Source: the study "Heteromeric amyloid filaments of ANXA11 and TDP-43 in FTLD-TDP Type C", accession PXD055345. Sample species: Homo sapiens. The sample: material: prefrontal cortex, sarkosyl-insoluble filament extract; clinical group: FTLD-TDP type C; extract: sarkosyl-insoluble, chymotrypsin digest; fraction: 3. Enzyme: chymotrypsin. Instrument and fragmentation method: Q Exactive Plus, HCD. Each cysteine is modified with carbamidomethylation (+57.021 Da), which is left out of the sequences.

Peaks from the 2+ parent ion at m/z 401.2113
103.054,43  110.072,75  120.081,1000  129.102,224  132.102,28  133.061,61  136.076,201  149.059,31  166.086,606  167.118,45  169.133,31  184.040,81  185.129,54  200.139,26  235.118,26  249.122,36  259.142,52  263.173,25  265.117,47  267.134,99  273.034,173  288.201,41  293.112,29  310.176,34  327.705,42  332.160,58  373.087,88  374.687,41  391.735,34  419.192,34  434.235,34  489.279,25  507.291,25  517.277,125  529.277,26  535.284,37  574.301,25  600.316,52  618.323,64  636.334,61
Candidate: KASFTTF, good, 90%
Modified residues: none
Formula: C38H56N8O11
Calculated mass: 800.4069 Da
Matched intensity: 56%
Bonds covered: 4 of 6
Organism: Homo sapiens
Neutral mass: 800.408 Da
Residues the ladder does not order: K1-A2, S3-F4
Fragment matches:
166.086 → y1
267.134 → y2
200.139 → b2
434.235 → b4
535.284 → b5
636.334 → b6
249.122 → y2-H2O
517.277 → b5-H2O
259.142 → b5-H2O^2
618.323 → b6-H2O
507.291 → a5
120.081 → imm(F)